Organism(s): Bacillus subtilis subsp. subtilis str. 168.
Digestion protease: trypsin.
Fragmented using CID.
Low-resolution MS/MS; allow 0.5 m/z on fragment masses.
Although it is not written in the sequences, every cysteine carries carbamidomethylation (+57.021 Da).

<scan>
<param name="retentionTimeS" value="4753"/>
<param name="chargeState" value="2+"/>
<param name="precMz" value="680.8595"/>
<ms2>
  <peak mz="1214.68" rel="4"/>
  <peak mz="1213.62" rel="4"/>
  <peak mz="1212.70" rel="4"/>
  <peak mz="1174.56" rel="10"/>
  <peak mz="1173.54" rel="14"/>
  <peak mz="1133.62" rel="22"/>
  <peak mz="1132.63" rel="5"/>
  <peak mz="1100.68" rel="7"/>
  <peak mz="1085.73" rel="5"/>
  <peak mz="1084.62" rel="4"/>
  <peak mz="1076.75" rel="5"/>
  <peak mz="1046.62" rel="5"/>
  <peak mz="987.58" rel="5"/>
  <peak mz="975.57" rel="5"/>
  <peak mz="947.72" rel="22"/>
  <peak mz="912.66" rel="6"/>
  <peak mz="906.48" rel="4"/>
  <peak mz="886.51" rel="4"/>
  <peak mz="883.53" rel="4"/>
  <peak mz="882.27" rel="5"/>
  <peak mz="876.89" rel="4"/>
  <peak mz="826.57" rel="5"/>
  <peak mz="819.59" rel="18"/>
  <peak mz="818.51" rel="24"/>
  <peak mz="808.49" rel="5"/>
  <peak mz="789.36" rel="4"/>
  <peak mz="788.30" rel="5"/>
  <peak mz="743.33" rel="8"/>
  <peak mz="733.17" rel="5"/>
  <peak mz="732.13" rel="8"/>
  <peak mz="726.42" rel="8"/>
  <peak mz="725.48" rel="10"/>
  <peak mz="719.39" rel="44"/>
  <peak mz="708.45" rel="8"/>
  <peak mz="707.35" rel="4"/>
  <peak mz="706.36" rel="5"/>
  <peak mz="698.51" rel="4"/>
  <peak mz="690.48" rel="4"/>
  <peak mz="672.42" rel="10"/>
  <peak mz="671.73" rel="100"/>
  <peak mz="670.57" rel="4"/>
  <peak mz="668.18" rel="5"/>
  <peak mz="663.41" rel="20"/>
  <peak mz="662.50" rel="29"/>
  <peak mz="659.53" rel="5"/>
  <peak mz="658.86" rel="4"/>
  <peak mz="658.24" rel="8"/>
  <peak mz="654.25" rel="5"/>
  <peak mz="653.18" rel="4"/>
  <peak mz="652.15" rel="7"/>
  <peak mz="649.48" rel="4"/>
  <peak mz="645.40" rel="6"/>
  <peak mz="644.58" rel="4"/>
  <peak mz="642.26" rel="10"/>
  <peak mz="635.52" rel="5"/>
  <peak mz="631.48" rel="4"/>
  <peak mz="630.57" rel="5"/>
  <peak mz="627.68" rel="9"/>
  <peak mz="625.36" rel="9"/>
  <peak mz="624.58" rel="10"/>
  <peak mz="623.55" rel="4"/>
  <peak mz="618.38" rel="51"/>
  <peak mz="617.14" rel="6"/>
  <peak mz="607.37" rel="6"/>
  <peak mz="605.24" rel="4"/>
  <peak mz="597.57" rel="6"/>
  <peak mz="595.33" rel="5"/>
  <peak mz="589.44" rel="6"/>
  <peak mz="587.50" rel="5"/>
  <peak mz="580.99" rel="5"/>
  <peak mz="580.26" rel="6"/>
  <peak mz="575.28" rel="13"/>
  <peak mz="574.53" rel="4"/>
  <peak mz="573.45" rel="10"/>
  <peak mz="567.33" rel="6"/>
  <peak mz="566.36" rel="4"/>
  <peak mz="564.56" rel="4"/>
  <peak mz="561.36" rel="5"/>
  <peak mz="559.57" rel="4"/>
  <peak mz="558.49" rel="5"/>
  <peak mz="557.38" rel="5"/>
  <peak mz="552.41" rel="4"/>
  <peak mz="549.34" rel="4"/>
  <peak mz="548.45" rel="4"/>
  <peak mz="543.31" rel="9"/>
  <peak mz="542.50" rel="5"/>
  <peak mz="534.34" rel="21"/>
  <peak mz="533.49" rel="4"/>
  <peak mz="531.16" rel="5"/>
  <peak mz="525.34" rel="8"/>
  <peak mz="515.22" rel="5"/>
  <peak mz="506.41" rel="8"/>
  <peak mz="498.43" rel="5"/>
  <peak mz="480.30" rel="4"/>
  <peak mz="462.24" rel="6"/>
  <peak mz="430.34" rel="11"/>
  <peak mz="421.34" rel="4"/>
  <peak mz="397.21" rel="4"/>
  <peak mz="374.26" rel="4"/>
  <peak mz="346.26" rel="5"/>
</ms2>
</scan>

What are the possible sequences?
LNGEEVTPFLNK
Certainty: confident, 99%
Runners-up: n/a

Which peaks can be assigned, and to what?
671.73: precursor-H2O(2+); 618.38: y5; 719.39: y6; 818.51: y7; 947.72: y8; 1133.62: y10; 642.26: b6; 624.58: y11(2+); 543.31: b5; 743.33: b7; 525.34: b5-H2O; 1100.68: b10; 987.58: b9; 374.26: y3; 397.21: b4-NH3